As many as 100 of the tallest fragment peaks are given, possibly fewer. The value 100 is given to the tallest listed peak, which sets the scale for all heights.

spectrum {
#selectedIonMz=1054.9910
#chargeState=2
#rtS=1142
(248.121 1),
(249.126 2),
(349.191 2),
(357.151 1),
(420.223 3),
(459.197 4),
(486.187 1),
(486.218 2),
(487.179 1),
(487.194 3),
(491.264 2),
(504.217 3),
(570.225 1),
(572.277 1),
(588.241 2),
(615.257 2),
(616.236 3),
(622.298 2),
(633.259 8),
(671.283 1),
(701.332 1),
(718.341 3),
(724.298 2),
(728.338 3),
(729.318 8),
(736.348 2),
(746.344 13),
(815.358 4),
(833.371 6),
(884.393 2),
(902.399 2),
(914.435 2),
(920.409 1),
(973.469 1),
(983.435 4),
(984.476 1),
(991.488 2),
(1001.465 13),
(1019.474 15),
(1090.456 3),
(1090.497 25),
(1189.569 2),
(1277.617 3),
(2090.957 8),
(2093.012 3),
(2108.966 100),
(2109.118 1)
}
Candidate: GGGNAFELSSVPQENMAAAMK [0.99]
Formula: C88H141N25O31S2
Theoretical neutral mass: 2107.9667 Da
Bonds covered: 12 of 20
From protein: Aminopeptidase (Amuc_1280, B2URM0)
Measured neutral mass: 2107.967 Da
Peaks accounted for:
y(3)	349.191
b(5)	357.151
y(4)	420.223
b(6)-17	487.194
y(5)	491.264
b(6)	504.217
b(7)-18	615.257
b(7)-17	616.236
y(6)	622.298
b(7)	633.259
internal-PQENMA	671.283
b(8)-18	728.338
b(8)-17	729.318
y(7)	736.348
b(8)	746.344
b(9)-18	815.358
b(9)	833.371
b(10)-18	902.399
b(10)	920.409
b(11)-18	1001.465
b(11)	1019.474
y(10)	1090.497
y(11)	1189.569
prec	2108.966

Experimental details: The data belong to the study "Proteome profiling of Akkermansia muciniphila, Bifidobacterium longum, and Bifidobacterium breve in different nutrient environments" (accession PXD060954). This sample is of Akkermansia muciniphila ATCC BAA-835 origin. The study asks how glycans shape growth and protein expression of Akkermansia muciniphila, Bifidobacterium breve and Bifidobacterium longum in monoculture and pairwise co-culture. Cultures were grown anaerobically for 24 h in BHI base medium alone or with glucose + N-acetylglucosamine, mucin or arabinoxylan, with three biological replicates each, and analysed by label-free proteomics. Protein digestion was performed with trypsin. Acquisition instrument: timsTOF Pro.